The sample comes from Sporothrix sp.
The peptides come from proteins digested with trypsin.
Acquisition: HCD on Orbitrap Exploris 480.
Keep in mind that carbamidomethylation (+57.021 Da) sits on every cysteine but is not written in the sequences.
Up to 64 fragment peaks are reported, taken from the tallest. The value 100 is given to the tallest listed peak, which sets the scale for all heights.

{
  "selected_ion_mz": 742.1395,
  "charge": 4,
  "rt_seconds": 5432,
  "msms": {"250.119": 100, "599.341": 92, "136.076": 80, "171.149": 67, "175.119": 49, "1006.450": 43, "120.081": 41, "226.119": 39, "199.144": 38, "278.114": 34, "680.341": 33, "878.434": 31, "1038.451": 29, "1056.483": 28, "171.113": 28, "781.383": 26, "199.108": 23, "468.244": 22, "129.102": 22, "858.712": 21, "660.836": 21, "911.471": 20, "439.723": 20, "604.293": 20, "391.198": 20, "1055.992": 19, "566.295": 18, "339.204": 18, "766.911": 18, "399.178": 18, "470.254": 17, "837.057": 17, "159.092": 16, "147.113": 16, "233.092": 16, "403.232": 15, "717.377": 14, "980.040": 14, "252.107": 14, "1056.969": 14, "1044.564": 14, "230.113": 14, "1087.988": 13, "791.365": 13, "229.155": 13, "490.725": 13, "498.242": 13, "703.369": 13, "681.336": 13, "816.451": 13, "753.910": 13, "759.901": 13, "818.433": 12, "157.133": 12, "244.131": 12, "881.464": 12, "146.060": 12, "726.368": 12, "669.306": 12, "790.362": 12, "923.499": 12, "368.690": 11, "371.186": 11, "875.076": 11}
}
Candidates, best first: {"VVLAACSWQRPHLIVLDEPTNYLDR": "90%"}
Molecular formula: C133H209N37O38S
Theoretical neutral mass: 2964.5280 Da
Bond coverage: 12 of 24
Order not shown by the fragments: L3-H12, V15-D17, L23-D24
Peak labels: 136.076 immonium Y | 159.092 immonium W | 171.149 a2 | 175.119 y1 | 199.144 b2 | 391.198 y6(2+) | 403.232 y3 | 439.723 y7(2+) | 566.295 y4 | 680.341 y5 | 703.369 b12(2+) | 717.377 y24(4+) | 759.901 b13(2+) | 781.383 y6 | 816.451 b14(2+) | 878.434 y7 | 980.040 b17(2+) | 1044.564 b18(2+)